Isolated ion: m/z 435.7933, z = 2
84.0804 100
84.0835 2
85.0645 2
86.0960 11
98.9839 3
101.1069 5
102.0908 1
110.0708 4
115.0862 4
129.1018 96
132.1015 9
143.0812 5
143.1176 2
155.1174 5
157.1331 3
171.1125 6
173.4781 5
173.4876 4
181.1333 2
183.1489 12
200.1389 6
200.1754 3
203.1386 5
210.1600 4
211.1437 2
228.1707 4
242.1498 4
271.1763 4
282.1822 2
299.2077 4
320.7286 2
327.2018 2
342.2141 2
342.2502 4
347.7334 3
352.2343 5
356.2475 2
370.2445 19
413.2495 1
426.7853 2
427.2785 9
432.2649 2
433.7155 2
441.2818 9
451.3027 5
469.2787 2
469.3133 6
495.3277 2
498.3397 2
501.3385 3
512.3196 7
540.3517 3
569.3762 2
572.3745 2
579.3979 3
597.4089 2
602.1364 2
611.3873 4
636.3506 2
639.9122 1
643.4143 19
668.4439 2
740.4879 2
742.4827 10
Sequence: KVAAKVAAL
How sure: 99%
Other possibilities: none
PTMs: none | Precursor error: +2.5 ppm | Intensity explained: 52% | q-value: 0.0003 | From protein: Fumarate hydratase, mitochondrial (FH, P07954) | Species: Homo sapiens
Annotation: 84.0804 imm K-NH3, 370.2445 b4, 643.4143 y7, 86.0960 imm L/I, 742.4827 y8, 427.2785 precursor-NH3++, 132.1015 y1, 203.1386 y2, 101.1069 a1, 352.2343 b4-H2O, 228.1707 b2, 242.1498 int VAA, 299.2077 b3, 271.1763 int AAK, 342.2502 a4, 210.1600 b2-H2O, 579.3979 b6-H2O, 200.1754 a2, 501.3385 y5, 572.3745 y6, 668.4439 b7, 498.3397 b5, 211.1437 b2-NH3, 597.4089 b6, 282.1822 b3-NH3, 426.7853 precursor-H2O++

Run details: The sample was taken from Homo sapiens. Sample details: run type: fraction series; strain: SK-N-MC expressing HLA-A*02:01; material: cells; health: Ewing sarcoma; treatment: interferon gamma; dose: 100 IU/mL; time: 24 h; extract: HLA class I peptides (bb7.2 immunoprecipitation); fraction: 4. The workflow contained no protease digestion step. Fragmentation was carried out by HCD, with Orbitrap Fusion as the instrument.